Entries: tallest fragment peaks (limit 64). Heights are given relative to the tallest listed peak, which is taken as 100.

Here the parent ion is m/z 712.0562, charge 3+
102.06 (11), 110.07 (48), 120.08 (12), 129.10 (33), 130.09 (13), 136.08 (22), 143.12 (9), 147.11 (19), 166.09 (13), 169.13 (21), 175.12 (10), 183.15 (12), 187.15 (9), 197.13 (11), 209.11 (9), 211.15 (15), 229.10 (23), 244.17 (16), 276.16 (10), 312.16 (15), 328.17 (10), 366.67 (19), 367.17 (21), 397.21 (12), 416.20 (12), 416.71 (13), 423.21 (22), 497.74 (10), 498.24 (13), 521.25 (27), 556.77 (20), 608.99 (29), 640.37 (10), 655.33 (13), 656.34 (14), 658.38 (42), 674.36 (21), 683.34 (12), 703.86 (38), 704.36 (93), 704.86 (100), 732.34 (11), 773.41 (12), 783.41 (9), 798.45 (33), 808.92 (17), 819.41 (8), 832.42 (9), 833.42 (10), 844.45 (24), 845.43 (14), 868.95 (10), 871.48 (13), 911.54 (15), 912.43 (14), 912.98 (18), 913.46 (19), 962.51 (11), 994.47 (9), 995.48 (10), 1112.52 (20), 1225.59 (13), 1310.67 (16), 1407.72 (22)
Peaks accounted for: 175.12 = y(1) +R; 658.38 = y(11)^2; 773.41 = y(13)^2 +DD; 808.92 = y(14)^2 +A; 844.45 = y(15)^2 +A; 912.98 = y(16)^2 +H; 608.99 = y(16)^3; 962.51 = y(17)^2 +V; 674.36 = y(18)^3 +P; 211.15 = b(2) +IP; 819.41 = b(8); 183.15 = a(2); 102.06 = imm E; 110.07 = imm H; 136.08 = imm Y
Best match: IPVHAADDPENIVGIVYRR
Confidence in the match: 90%
Modifications: none
Formula: C95H152N28O28
Mass error: +6.4 ppm
Bonds covered: 8 of 18
From protein: HlyC/CorC family transporter (C3Y92_10840, A0A4P6HKJ2)
Order taken from the database: P9-R18

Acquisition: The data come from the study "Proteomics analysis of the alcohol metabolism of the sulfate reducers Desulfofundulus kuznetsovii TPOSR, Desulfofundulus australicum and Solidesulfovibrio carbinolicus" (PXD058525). Sample details: material: cells; genotype: wild type; treatment: electron donor: methanol; dose: 20 mM; medium: sulfate basal medium with cobalt and vitamin B12; time: mid-exponential phase. Protease: trypsin. How were the spectra acquired? On Orbitrap Exploris 480, using HCD.